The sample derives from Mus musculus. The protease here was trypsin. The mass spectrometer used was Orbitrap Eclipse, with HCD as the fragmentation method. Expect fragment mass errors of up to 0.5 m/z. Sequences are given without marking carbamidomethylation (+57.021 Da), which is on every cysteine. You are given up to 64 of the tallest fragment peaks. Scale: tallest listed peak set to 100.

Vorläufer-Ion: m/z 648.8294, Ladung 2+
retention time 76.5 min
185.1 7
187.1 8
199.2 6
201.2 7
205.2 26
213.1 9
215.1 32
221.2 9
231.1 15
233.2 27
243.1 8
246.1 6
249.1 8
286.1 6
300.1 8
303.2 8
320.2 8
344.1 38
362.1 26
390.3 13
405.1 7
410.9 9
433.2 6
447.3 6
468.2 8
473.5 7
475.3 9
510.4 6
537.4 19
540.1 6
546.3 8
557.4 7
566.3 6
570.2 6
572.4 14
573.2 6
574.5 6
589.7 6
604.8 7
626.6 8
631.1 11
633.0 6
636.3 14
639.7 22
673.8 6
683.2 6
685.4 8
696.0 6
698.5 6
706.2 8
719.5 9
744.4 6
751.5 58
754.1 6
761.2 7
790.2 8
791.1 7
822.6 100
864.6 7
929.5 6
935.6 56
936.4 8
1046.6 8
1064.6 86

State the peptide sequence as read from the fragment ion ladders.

With m/z 648.8294 and charge 2+, the precursor has a neutral mass of 1295.644 Da.

y fragments, read from the C-terminus, starting with one water and one proton (19.018):
y2 246.1: +227.1 = possibly A + R, or K/Q + V, or L/I + N
y3 303.2: +57.1 = G
y4 390.3: +87.1 = S
y5 537.4: +147.1 = F
y6 636.3: +98.9 = V
y7 751.5: +115.2 = D
y8 822.6: +71.1 = A
y9 935.6: +113.0 = L/I
y10 1064.6: +129.0 = E
Remaining mass between the last y ion and MH+: 232.1 = possibly M + T

Starting from a proton (1.007), the b series reads from the N-terminus:
b2 233.2: +232.2 = possibly M + T
b3 362.1: +128.9 = E
b4 475.3: +113.2 = L/I
b5 546.3: +71.0 = A

Putting the steps together: [gap 232.2]ELADVFSG[gap 227.1]. This is not a full sequence. L is written for L/I.

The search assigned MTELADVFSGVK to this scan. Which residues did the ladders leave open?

MT accounts for the 232.2 gap (calc. 232.088).
VK accounts for the 227.1 gap (calc. 227.163).
Peptide mass: 1295.643 Da (calculated).

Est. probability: 99%
Assignments: 246.1 is y2; 303.2 is y3; 390.3 is y4; 537.4 is y5; 636.3 is y6; 751.5 is y7; 822.6 is y8; 935.6 is y9; 1064.6 is y10; 233.2 is b2; 362.1 is b3; 475.3 is b4; 546.3 is b5; 1046.6 is y10-H2O; 215.1 is b2-H2O; 344.1 is b3-H2O; 205.2 is a2; 447.3 is a4; 639.7 is parent-H2O(2+)